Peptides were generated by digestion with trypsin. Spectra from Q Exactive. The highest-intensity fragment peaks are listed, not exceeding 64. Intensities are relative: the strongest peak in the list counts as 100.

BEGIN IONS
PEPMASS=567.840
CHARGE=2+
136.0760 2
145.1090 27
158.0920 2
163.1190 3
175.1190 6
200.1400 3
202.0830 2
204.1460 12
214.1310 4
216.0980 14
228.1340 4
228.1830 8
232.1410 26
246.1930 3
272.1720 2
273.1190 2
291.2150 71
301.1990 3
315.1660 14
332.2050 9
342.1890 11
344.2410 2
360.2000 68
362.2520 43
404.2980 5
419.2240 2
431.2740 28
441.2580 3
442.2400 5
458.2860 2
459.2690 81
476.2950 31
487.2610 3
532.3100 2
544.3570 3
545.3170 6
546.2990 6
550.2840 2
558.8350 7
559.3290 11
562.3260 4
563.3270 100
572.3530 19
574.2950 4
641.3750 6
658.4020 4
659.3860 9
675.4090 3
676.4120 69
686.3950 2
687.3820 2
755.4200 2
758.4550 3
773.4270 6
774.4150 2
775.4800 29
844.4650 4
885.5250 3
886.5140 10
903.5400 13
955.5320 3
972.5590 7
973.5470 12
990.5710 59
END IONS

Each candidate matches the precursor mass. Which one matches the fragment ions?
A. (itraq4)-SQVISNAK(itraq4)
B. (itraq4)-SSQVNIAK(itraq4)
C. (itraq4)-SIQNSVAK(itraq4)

Result: A, (itraq4)-SQVISNAK(itraq4). The b and y ions that match come to 14 for A, 7 for B and 6 for C.

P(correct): 99%
Marked peaks:
145.11 tag ion
200.14 int(QV-CO)
202.08 int(SN)
204.15 a1
228.13 int(QV)
232.14 b1
273.12 int(SNA)
291.22 y1
315.17 int(ISN)
332.21 a2
342.19 b2-H2O
344.24 y2-H2O
360.20 b2
362.25 y2
431.27 a3
441.26 b3-H2O
442.24 b3-NH3
458.29 y3-H2O
459.27 b3
476.30 y3
544.36 a4
545.32 y4-H2O
546.30 y4-NH3
558.84 p-H2O++
559.33 p-NH3++
563.33 y4
572.35 b4
641.38 b5-H2O
658.40 y5-H2O
659.39 b5
676.41 y5
755.42 b6-H2O
758.46 y6-NH3
773.43 b6
775.48 y6
844.47 b7
885.53 y7-H2O
886.51 y7-NH3
903.54 y7